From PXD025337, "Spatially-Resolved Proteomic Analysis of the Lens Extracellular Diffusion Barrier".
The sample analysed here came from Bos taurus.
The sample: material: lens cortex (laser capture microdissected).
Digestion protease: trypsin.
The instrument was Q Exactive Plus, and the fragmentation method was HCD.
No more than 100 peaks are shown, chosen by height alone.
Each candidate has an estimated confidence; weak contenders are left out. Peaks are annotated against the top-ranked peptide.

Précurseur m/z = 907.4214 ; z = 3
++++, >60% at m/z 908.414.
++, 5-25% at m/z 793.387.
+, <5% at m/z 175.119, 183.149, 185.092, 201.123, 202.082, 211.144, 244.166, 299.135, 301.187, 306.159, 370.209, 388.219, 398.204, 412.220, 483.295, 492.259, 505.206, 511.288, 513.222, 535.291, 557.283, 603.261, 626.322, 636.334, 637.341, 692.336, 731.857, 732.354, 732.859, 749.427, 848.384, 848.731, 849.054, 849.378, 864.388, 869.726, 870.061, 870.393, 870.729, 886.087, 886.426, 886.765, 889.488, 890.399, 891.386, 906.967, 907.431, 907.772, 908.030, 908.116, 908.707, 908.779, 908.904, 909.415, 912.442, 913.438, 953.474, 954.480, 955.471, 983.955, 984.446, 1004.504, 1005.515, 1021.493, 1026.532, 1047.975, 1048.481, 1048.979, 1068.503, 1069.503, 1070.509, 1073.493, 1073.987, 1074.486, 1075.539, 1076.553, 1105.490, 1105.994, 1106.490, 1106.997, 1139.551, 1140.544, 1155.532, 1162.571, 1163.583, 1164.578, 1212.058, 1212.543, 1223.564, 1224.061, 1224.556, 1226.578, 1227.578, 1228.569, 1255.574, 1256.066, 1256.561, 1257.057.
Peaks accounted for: none made
Leading candidate: no peptide assigned
Measured neutral mass: 2719.242 Da